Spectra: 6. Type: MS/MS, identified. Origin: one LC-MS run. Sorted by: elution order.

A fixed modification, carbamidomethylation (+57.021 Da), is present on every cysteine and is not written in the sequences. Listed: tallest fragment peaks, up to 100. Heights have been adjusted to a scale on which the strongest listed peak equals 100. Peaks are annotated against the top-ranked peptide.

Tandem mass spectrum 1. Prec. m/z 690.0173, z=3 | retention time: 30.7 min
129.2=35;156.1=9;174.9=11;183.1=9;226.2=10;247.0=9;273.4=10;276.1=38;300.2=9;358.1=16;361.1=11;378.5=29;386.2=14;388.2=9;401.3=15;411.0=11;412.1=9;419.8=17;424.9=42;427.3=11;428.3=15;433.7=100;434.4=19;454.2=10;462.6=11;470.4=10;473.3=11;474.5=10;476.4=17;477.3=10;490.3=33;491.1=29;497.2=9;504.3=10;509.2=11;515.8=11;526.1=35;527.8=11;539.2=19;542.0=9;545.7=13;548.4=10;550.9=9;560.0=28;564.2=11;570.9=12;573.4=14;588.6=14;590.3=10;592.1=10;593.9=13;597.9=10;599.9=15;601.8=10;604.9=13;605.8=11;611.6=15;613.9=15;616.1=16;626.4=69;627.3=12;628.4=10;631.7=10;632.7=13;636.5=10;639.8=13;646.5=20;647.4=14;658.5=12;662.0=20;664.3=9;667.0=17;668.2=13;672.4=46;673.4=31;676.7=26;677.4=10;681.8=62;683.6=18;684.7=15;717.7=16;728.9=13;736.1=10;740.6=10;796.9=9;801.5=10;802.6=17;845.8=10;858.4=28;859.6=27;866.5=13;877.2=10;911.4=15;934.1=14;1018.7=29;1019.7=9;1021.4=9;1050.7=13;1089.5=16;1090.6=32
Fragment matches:
433.7,b9++
276.1,y2
526.1,b11++
129.2,a1
490.3,b10++
1018.7,y9
858.4,y8
1089.5,y10
866.5,b9
1050.7,b11
564.2,b6
601.8,y11++
801.5,y7
504.3,y4
1019.7,y9 13C
Suggested sequence: RAAGHASSQIACGPVTLDTR
Estimated probability: 0.99
PTMs: only the fixed ones
Explained intensity: 23%
Cleavages seen: 8 of 19
Residues the ladder does not order: R1-A6, S7-Q9, P14-T16, L17-D18, T19-R20

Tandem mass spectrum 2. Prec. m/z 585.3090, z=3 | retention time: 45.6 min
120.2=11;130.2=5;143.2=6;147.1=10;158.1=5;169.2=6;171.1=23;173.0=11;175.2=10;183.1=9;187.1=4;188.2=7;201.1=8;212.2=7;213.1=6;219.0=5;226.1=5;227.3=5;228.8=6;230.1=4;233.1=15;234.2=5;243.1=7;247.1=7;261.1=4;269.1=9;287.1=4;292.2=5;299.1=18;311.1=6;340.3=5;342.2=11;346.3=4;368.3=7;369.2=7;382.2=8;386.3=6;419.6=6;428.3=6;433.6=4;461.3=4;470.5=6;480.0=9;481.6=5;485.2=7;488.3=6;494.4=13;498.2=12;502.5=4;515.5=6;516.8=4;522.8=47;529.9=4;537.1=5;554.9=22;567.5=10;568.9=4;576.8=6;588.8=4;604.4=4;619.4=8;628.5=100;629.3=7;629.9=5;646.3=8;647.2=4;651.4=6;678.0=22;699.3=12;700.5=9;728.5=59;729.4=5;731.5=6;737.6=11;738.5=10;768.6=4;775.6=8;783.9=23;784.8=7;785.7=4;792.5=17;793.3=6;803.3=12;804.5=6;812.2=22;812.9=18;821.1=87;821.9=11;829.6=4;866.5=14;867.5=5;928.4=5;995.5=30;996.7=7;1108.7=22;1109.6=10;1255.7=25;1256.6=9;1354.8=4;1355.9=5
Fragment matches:
628.5,y10++
821.1,y14++
728.5,y12++
522.8,y13-H2O+++
995.5,y8
1255.7,y10
171.1,b2
554.9,y9++
678.0,y11++
1108.7,y9
812.2,y14-H2O++
299.1,b3
792.5,y13++
866.5,y7
494.4,y4
498.2,y8++
120.2,immonium F
737.6,y6
1109.6,y9 13C
147.1,y1
1256.6,y10 13C
646.3,b6
619.4,y10-H2O++
996.7,y8 13C
143.2,a2
867.5,y7 13C
130.2,y1-NH3
1354.8,y11
647.2,b6 13C
Suggested sequence: IGQTVFIEESRPYSK
Estimated probability: 0.99
PTMs: none
Explained intensity: 57%
Cleavages seen: 11 of 14
Residues the ladder does not order: S10-R11, P12-S14

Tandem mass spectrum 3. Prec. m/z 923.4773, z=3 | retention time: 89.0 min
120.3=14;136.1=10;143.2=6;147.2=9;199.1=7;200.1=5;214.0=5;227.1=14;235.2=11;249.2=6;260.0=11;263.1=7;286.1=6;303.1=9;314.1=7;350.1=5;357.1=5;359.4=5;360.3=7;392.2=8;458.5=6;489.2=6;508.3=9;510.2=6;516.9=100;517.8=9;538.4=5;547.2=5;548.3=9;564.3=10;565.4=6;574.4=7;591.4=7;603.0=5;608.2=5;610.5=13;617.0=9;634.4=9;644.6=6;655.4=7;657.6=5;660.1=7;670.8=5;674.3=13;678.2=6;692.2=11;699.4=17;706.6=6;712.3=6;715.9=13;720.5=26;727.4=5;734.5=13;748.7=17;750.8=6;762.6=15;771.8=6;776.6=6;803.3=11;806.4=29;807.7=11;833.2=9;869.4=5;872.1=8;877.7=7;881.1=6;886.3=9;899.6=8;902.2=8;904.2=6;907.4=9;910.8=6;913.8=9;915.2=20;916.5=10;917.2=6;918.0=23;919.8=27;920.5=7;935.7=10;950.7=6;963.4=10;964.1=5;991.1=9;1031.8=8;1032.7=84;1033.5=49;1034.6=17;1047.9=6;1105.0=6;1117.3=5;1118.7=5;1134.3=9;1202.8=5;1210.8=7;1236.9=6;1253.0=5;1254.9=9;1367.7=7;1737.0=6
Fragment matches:
516.9,y9++
1032.7,y9
1033.5,y9 13C
806.4,y7
748.7,b13++
120.3,immonium F
610.5,b11++
235.2,a2
935.7,y8
136.1,immonium Y
147.2,y1
392.2,b3
263.1,b2
360.3,y6++
1047.9,y19++
458.5,y4
1737.0,b16
1118.7,b10
359.4,y3
1202.8,y11
Suggested sequence: VYEAIVRGDDTFEAGIPESFNVLVK
Estimated probability: 0.99
PTMs: none
Explained intensity: 37%
Cleavages seen: 14 of 24
Residues the ladder does not order: V1-Y2, A4-V6, R7-D10, F12-E13, G15-I16, F20-N21, L23-V24

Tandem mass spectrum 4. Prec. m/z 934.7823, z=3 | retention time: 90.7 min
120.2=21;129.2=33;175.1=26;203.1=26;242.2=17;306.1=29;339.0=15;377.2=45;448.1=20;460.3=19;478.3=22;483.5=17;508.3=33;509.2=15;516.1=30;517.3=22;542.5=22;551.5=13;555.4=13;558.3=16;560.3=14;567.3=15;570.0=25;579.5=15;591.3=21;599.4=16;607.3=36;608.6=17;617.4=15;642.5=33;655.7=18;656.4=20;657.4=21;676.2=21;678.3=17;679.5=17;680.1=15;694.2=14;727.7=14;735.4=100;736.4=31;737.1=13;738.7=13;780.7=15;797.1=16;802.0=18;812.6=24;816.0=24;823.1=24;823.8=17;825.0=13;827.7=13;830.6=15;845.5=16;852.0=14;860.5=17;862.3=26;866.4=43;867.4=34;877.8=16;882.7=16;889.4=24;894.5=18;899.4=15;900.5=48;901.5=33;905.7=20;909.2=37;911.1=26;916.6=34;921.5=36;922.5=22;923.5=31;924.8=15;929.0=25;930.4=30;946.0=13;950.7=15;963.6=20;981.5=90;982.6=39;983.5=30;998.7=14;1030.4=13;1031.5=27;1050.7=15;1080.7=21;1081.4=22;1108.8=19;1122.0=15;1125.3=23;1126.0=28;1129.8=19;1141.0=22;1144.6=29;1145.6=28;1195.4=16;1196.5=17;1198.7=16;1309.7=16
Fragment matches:
735.4,y7
981.5,y9
900.5,b9
377.2,y3
866.4,y8
982.6,y9 13C
607.3,y5
508.3,y4
901.5,b9 13C
736.4,y7 13C
516.1,b10++
306.1,y2
1144.6,b11
1031.5,b10
175.1,y1
929.0,p-H2O+++
657.4,b6
120.2,immonium F
678.3,y6
242.2,b2
1309.7,y12
1195.4,y11
509.2,y4 13C
Suggested sequence: LKSAQETAAMLTTFNDVDMGAVMAMR
Estimated probability: 0.99
PTMs: none
Explained intensity: 34%
Cleavages seen: 16 of 25
Residues the ladder does not order: L1-K2, S3-E6, T7-A9, T12-F14, D16-V17

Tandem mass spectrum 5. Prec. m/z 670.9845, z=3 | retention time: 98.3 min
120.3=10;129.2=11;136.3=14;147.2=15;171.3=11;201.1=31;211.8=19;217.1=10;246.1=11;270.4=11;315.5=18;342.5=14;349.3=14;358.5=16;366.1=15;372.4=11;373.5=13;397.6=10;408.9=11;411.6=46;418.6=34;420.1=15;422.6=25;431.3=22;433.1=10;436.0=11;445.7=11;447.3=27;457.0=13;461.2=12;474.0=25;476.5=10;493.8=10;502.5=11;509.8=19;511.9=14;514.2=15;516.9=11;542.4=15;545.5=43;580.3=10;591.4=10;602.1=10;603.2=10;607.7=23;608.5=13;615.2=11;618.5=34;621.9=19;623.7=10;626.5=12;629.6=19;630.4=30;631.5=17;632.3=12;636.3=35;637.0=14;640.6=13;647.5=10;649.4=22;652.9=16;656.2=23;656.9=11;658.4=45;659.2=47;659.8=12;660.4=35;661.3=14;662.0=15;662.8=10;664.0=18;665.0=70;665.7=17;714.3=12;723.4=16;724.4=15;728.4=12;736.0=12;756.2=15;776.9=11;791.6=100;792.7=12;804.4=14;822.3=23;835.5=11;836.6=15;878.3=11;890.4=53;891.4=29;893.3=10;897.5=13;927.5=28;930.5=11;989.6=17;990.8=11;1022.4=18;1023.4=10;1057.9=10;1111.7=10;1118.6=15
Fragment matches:
791.6,y7 or b14++
665.0,p-H2O+++
890.4,y8
545.5,y5
891.4,y8 13C
822.3,b7
1022.4,b9
989.6,y9
723.4,b6
147.2,y1
1118.6,y10
804.4,b7-H2O
511.9,b9++
373.5,y3
246.1,a2
990.8,y9 13C
1023.4,b9 13C
893.3,b8
Suggested sequence: CLTMGCVAEVVMDDGLIK
Estimated probability: 0.99
PTMs: only the fixed ones
Explained intensity: 26%
Cleavages seen: 8 of 17
Residues the ladder does not order: C1-C6, V11-D13, D14-G15

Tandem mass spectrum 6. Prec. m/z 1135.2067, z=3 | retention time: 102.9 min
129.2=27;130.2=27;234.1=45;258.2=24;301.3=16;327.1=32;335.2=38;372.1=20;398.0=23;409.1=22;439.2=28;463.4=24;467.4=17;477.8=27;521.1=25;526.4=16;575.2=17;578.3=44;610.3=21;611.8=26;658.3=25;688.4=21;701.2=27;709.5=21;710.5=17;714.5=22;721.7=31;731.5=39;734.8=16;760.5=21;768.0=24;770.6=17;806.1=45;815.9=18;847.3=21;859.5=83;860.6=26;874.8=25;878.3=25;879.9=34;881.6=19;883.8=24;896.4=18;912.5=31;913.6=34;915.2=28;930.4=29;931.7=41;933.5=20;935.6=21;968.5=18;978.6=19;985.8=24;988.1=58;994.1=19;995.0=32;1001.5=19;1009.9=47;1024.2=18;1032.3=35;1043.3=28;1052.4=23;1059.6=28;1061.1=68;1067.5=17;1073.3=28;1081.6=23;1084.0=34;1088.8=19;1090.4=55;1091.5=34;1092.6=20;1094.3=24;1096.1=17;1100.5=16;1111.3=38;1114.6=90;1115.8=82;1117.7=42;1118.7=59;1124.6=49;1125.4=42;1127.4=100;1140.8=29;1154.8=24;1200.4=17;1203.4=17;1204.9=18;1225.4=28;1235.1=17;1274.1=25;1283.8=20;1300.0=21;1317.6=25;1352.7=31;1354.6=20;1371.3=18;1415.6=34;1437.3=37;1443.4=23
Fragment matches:
859.5,b9
234.1,y2
578.3,y5
335.2,y3
1415.6,y12
995.0,b20++
930.4,b10
860.6,b9 13C
258.2,b3
760.5,b8
372.1,b4
1001.5,y8
1203.4,y10
Suggested sequence: TGVNSLMGVAPTAQDFVTQAVISDM[Oxidation]FEDQTSK
Estimated probability: 0.90
PTMs: oxidation on M25
Explained intensity: 15%
Cleavages seen: 11 of 31
Residues the ladder does not order: T1-V3, S5-G8, P11-A20, V21-I22, S23-D24, M25-E27, D28-Q29, S31-K32

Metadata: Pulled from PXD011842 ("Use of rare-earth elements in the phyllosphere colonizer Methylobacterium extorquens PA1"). The specimen is from Methylorubrum extorquens PA1. Sample details: strain: PA1; material: bacterial cells; setting: in planta (Arabidopsis thaliana phyllosphere). The protease here was trypsin. MS/MS on Orbitrap Fusion, fragmentation by HCD. Fragment masses are of low resolution, good to about 0.5 m/z.